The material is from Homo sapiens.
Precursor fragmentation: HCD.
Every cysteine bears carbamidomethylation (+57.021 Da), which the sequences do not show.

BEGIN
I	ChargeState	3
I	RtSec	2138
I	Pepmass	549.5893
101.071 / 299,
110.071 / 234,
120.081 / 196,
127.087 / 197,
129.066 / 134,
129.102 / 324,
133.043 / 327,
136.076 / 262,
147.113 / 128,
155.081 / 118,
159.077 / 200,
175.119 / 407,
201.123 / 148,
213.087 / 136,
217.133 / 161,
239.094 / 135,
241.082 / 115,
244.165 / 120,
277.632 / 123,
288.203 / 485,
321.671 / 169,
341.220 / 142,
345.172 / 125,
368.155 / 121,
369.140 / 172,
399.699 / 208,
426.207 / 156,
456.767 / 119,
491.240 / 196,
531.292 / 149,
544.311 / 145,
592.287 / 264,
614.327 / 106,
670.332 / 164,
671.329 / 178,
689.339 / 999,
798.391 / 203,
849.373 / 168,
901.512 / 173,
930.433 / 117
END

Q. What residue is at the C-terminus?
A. Arginine, written R.

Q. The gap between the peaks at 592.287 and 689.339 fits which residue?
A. The two peaks differ by 97.052; this matches proline (P), residue mass 97.053.

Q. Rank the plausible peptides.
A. GPDRPFQCPTCGVR
Estimated probability: 99%
Not ruled out: none found

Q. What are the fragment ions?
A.
* 689.34 = y6
* 175.12 = y1
* 133.04 = imm. C(cam)
* 101.07 = imm. Q
* 592.29 = y5
* 399.70 = b7++
* 798.39 = b7
* 127.09 = a2
* 491.24 = y4
* 120.08 = imm. F
* 671.33 = y6-H2O
* 849.37 = y7
* 670.33 = b6
* 426.21 = b4
* 213.09 = PD internal
* 345.17 = y6++
* 155.08 = b2

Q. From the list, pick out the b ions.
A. b2, b4, b6 and b7.

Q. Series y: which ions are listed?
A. y1, y4, y5, y6 and y7.

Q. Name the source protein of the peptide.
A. Zinc finger and BTB domain-containing protein 44 (ZBTB44, Q8NCP5), residues 394 to 407.